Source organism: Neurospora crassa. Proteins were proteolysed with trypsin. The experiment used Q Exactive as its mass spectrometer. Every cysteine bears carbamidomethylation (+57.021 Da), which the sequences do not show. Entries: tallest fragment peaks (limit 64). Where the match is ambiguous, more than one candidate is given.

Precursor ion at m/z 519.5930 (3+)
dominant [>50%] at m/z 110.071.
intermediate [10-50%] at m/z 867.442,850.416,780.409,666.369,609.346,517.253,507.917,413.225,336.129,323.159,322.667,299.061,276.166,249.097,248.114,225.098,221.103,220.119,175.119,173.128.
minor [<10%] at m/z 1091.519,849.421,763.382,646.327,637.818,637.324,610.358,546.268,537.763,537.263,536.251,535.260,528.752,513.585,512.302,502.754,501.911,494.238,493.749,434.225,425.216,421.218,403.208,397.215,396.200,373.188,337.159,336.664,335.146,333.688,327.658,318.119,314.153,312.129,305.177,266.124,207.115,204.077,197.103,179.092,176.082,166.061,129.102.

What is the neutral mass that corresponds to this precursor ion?
The value is 1555.757 Da, the product of (m/z − 1.00728) and 3.

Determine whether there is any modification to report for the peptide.
No, there is none to report.

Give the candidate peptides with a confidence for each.
QHSISHSNGPVHTR
Posterior probability: 99%
Other possibilities: none

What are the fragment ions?
mz,ion
110.071,immonium H
249.097,b2-17
867.442,y8
666.369,y6
780.409,y7
413.225,y3
225.098,internal-HS
609.346,y5
248.114,b2-18
175.119,y1
336.129,b3-17
276.166,y2
850.416,y8-17
502.754,y9^2
336.664,b6-18^2
494.238,y9-17^2
546.268,y10^2
197.103,internal-HS-28
493.749,y9-18^2
763.382,y7-17
207.115,y3^2
537.763,y10-18^2+i
535.260,b5-18
637.818,y12-17^2
537.263,y10-18^2
305.177,y5^2
396.200,y3-17
637.324,y12-18^2
646.327,y12^2
333.688,y6^2
266.124,b2
335.146,b3-18
434.225,y8^2
337.159,b6-17^2
513.585,precursor-18^3
425.216,y8-18^2
536.251,b5-17
312.129,internal-SHS

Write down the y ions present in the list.
y1, y2, y3, y5, y6, y7, y8, y9, y10 and y12.

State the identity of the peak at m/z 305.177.
The peak at m/z 305.177 is assigned to y5^2, which represents the last 5 residues (PVHTR), charge 2+.